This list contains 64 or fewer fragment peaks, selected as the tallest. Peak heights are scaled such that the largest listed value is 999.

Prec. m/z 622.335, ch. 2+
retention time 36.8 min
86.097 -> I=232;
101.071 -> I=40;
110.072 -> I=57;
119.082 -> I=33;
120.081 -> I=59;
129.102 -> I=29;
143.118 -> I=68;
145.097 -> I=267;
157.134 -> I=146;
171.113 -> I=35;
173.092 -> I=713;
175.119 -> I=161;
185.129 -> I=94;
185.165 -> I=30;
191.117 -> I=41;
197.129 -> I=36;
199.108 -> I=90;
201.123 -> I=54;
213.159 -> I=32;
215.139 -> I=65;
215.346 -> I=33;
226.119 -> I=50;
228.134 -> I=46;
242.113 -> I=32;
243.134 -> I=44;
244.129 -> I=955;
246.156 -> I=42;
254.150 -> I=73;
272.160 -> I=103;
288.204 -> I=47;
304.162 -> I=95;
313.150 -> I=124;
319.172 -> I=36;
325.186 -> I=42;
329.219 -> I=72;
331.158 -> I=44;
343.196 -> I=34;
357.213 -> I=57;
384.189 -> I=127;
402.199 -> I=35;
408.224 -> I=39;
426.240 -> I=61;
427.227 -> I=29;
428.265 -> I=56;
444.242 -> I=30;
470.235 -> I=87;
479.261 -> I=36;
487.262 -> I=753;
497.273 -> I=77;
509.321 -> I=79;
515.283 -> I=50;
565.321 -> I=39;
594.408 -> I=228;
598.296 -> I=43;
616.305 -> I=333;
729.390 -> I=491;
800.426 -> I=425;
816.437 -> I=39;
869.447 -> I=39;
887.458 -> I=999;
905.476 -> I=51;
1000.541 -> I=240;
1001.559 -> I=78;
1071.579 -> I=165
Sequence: TAALSALEPAGSR
Probability: 0.99
Alternatives: none
Modifications: none
Elemental formula: C52H90N16O19
Matched intensity: 79%
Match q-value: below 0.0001
Source protein: Acetyltransferase (FRAAL2171, Q0RNR6)
Residues: 135-147
Species: Frankia alni
Stretches of unproven order: T1-A2, P9-A10, G11-S12
Fragment annotation: 175.119 = y1; 319.172 = y3; 487.262 = y5; 616.305 = y6; 729.390 = y7; 800.426 = y8; 887.458 = y9; 1000.541 = y10; 1071.579 = y11; 173.092 = b2; 244.129 = b3; 357.213 = b4; 444.242 = b5; 515.283 = b6; 470.235 = y5-NH3; 598.296 = y6-H2O; 869.447 = y9-H2O; 226.119 = b3-H2O; 497.273 = b6-H2O; 145.097 = a2; 329.219 = a4; 157.134 = internal AL-CO; 185.129 = internal AL; 201.123 = internal LS; 215.139 = internal LE-CO; 243.134 = internal LE; 254.150 = internal ALS-H2O; 272.160 = internal ALS; 313.150 = internal PAGS; 343.196 = internal AALS; 86.097 = imm. L/I

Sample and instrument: Species sampled: Frankia alni ACN14a. Digestion enzyme: trypsin. The mass spectrometer used for acquisition was Q Exactive.